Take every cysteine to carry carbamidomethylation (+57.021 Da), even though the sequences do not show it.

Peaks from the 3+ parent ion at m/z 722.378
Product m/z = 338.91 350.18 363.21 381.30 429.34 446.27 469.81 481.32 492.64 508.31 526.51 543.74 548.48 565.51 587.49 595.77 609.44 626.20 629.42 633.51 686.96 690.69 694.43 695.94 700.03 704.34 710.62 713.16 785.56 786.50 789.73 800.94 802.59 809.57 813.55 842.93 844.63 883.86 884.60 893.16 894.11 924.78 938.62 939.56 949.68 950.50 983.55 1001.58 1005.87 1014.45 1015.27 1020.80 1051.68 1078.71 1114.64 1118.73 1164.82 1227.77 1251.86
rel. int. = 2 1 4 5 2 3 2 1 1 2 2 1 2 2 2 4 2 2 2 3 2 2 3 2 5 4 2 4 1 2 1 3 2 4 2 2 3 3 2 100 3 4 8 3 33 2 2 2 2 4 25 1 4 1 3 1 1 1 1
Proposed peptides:
- K[+8.0142]MIPSYGESLIEDEK[+8.0142]LMR[+10.0083] (prob. 99%)
Modified residues: a heavy SILAC label on K1, a heavy SILAC label on K15 and a heavy SILAC label on R18
Elemental formula: C75[13C]18H155N15[15N]8O30S2
Explained intensity: 67%
Species: Staphylococcus aureus
Stretches of unproven order: S5-S9, E14-K15, L16-R18
Explained peaks: 893.16 = y15++, 949.68 = y16++, 1015.27 = y17++, 938.62 = y7, 381.30 = b3, 1051.68 = y8, 809.57 = y6, 844.63 = y14++, 939.56 = y7 M+1, 694.43 = y5, 1114.64 = b10, 983.55 = b9-H2O, 429.34 = y3, 1001.58 = b9, 1227.77 = b11

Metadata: The sample under study is from Staphylococcus aureus subsp. aureus str. Newman. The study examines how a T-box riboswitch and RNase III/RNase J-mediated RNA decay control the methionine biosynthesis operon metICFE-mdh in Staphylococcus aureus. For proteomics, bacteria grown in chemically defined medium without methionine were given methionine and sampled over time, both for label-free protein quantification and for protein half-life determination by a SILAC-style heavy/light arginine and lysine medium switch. Peptides were produced with trypsin as the protease. Fragment tolerance: 0.5 m/z.